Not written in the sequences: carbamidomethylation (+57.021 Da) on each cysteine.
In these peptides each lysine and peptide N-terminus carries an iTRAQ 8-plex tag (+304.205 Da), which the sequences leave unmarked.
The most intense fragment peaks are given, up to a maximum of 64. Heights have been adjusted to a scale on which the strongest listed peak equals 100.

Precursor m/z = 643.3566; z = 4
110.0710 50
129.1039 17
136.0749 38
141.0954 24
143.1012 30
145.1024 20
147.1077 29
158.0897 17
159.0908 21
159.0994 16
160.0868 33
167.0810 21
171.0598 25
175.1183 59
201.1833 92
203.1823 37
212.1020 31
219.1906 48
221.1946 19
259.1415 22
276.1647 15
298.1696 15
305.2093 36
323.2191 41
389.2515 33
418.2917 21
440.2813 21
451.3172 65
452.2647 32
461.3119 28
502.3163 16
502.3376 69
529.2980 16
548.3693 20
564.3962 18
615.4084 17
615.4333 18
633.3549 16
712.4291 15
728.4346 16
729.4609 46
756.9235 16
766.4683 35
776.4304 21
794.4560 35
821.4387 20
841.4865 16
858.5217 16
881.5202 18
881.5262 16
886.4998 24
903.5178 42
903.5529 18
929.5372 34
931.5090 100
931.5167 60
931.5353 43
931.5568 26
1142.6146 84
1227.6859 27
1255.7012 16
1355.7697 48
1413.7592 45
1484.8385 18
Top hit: RWFHPNITGVEAENLLLTR
Confidence: secure
Could also be: none found
Elemental formula: C110[13C]7H184N33[15N]O31
Mass error: -3.8 ppm
Matched intensity: 41%
Bond coverage: 14 of 18
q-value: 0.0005
From protein: Tyrosine-protein phosphatase non-receptor type 11 (Ptpn11, P35235)
Species: Mus musculus
Observed mass: 2569.397 Da
Marked peaks:
  175.1183 y1
  276.1647 y2
  389.2515 y3
  502.3376 y4
  615.4084 y5
  729.4609 y6
  929.5372 y8
  461.3119 b1
  794.4560 b3
  931.5167 b4
  1142.6146 b6
  1255.7012 b7
  1413.7592 b9
  756.9235 b10^2
  821.4387 b11^2
  158.0897 y1-NH3
  259.1415 y2-NH3
  712.4291 y6-NH3
  841.4865 y7-NH3
  766.4683 a3
  903.5178 a4
  110.0710 immonium H
  159.0908 immonium W
  305.2093 whole tag

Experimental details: The biological source of the sample is Mus musculus. Recorded for this sample: material: cultured fibroblast cells; time: 24 h treatment; medium: DMEM with 10% fetal bovine serum; mixed in run: normal NIH-3T3 and Ras-transformed NIH-3T3 cells treated with vehicle (DMSO), geldanamycin, PU-H71 or pochoxime A. The protease here was trypsin. Mass spectrometer: TripleTOF 5600.